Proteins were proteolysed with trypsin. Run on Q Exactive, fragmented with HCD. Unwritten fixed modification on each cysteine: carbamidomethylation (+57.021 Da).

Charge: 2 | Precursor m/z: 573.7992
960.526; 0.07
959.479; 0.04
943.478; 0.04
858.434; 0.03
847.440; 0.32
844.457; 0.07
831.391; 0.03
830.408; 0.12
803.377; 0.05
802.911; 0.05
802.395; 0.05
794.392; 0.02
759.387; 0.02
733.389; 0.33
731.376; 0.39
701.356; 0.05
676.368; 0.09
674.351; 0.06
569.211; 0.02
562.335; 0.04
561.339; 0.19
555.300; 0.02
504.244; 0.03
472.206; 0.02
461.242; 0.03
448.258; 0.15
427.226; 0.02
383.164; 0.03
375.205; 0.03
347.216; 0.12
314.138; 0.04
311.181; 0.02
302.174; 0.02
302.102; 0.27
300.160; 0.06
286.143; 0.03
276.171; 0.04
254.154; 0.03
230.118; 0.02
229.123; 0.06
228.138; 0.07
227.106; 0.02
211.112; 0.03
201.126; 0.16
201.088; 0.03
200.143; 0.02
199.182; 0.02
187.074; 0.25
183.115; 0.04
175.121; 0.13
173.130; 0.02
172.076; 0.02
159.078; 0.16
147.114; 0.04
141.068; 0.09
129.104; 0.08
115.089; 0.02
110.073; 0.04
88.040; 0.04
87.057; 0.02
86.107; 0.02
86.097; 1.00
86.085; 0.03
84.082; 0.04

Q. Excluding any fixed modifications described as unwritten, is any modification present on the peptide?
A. No, nothing to report.

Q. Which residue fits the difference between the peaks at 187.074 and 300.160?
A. They sit 113.086 apart, and that matches leucine or isoleucine (L/I) (residue mass 113.084).

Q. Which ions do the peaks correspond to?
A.
175.121: y1
276.171: y2
448.258: y4
561.339: y5
676.368: y6
733.389: y7
847.440: y8
960.526: y9
187.074: b2
300.160: b3
830.408: y8-NH3
159.078: a2
172.076: int. NG
200.143: int. LN-CO
201.126: int. DL-CO
228.138: int. LN
229.123: int. DL
286.143: int. GDL
86.097: L/I immonium
87.057: N immonium
88.040: D immonium

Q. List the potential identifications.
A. ADLNGDLTATR [0.99]

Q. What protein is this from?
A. Reticulocalbin-1 (RCN1, Q15293), residues 178 to 188.

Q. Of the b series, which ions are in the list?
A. b2 and b3.

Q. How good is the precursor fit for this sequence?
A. Error in ppm: +14.1 (calculated m/z 573.7911).